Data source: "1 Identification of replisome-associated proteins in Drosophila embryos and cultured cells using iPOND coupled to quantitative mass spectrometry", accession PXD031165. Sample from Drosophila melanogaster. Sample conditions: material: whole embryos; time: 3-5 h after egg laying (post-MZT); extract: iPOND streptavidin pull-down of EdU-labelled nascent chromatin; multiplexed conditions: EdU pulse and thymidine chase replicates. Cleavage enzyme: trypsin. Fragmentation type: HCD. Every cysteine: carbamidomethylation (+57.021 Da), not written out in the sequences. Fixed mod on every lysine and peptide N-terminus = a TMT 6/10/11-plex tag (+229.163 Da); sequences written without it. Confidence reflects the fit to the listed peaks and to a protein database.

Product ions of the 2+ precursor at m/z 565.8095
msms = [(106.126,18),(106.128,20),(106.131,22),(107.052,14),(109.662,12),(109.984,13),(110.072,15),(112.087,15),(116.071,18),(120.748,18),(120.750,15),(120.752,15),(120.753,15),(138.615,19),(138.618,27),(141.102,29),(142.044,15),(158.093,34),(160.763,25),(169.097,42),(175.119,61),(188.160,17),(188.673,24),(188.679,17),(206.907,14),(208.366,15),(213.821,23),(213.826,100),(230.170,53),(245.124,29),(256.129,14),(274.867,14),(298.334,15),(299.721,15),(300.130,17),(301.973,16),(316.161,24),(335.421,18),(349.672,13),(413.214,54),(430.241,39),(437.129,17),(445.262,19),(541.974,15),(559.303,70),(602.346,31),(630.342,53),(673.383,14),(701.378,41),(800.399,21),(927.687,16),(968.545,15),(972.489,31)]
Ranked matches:
#1 TNNAAPASR, 99%
PTMs: only the fixed ones | Mass error: +0.2 ppm | Intensity explained: 44% | Bond coverage: 6 of 8 | Order taken from the database: P6-S8
Assigned peaks: 112.087 (imm(R-17)) | 158.093 (y1-17) | 175.119 (y1) | 230.170 (cleaved tag) | 245.124 (y2-17) | 256.129 (internal PAS) | 300.130 (internal NNA) | 316.161 (y3-17) | 413.214 (y4-17) | 430.241 (y4) | 445.262 (b2) | 559.303 (b3) | 602.346 (a4) | 630.342 (b4) | 673.383 (a5) | 701.378 (b5) | 800.399 (y8)